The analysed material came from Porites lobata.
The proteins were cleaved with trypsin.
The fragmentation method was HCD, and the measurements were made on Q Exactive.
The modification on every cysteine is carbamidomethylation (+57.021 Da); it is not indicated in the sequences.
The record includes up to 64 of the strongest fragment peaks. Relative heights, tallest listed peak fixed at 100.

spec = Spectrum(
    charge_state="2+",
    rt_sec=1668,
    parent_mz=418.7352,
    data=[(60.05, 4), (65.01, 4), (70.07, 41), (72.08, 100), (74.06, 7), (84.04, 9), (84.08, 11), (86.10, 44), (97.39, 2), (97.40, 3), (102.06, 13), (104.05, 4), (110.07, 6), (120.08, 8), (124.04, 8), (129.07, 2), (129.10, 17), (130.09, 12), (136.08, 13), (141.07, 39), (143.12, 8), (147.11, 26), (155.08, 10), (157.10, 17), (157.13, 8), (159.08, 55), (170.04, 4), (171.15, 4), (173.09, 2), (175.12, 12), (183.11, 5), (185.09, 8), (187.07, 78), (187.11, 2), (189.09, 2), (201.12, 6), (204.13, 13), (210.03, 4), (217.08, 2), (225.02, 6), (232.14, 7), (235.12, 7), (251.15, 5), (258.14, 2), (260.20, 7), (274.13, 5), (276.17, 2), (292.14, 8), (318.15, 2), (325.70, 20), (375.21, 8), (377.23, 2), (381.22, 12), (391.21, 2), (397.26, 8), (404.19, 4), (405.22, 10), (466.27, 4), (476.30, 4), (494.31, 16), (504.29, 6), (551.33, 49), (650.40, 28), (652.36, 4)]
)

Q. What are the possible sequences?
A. GEVGPHLK (99%)

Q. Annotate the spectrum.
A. 72.08 [imm(V)], 187.07 [b2], 159.08 [a2], 551.33 [y5], 86.10 [imm(L/I)], 70.07 [imm(P)], 650.40 [y6], 147.11 [y1], 325.70 [y6(2+)], 129.10 [y1-H2O], 157.10 [int VG], 494.31 [y4], 102.06 [imm(E)], 381.22 [y7-H2O(2+)], 130.09 [y1-NH3], 84.08 [imm(K-NH3)], 155.08 [int GP], 405.22 [int GPHL], 84.04 [imm(E-H2O)], 292.14 [int GPH], 397.26 [y3], 235.12 [int PH], 260.20 [y2], 110.07 [imm(H)], 251.15 [int HL], 476.30 [y4-H2O], 276.17 [y5(2+)], 391.21 [int VGPH], 258.14 [a3]

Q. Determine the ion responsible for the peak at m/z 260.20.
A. You are looking at y2 at m/z 260.20, which corresponds to the last 2 residues (LK), charge 1+.

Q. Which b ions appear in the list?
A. b2.

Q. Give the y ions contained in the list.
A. y1, y2, y3, y4, y5 and y6.